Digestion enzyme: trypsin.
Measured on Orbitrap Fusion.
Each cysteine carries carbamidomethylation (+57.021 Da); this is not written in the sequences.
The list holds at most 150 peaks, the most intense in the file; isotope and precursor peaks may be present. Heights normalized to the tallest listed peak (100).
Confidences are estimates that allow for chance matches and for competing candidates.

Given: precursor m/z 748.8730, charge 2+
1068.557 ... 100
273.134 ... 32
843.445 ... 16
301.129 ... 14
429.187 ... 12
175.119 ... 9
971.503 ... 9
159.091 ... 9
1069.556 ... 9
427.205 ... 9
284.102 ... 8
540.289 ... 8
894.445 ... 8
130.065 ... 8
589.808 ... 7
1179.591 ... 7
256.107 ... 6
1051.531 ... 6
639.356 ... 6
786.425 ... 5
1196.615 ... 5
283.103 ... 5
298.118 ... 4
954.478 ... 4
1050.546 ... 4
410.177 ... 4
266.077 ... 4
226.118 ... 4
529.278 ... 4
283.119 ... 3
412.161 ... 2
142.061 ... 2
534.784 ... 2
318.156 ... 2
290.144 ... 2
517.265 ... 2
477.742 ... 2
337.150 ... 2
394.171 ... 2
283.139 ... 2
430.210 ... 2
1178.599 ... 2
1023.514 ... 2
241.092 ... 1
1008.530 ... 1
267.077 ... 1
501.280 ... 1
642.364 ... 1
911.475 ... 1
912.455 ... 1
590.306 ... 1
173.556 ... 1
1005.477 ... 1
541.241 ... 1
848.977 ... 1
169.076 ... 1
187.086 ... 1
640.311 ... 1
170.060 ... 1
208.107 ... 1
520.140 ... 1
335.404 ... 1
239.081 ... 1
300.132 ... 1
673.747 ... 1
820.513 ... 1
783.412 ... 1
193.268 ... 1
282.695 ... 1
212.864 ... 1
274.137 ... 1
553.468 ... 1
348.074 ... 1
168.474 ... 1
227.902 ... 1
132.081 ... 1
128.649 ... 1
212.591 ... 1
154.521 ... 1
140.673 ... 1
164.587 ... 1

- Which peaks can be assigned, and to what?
  175.12 (y1) | 290.14 (y2) | 427.21 (y3) | 540.29 (y4) | 639.36 (y5) | 786.43 (y6) | 843.45 (y7) | 971.50 (y8) | 1068.56 (y9) | 534.78 (y9^2) | 1196.62 (y10) | 301.13 (b2) | 429.19 (b3) | 410.18 (y3-NH3) | 954.48 (y8-NH3) | 477.74 (y8-NH3^2) | 1050.55 (y9-H2O) | 1051.53 (y9-NH3) | 1178.60 (y10-H2O) | 1179.59 (y10-NH3) | 589.81 (y10-H2O^2) | 283.12 (b2-H2O) | 284.10 (b2-NH3) | 412.16 (b3-NH3) | 273.13 (a2) | 226.12 (int(QP)) | 283.14 (int(PQG)) | 430.21 (int(PQGF)) | 529.28 (int(PQGFV)) | 642.36 (int(PQGFVL)) | 159.09 (imm. W) | 274.14 (a2 M+1) | 590.31 (y10-H2O^2 M+1) | 1069.56 (y9 M+1)

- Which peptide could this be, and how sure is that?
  {"NWQPQGFVLHDR": 0.99}

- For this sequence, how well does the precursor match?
  -0.4 ppm, based on a calculated m/z of 748.8733.

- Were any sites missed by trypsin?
  Missed cleavages: none.

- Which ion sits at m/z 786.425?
  m/z 786.425 is labelled y6, which refers to the last 6 residues (FVLHDR), charge 1+.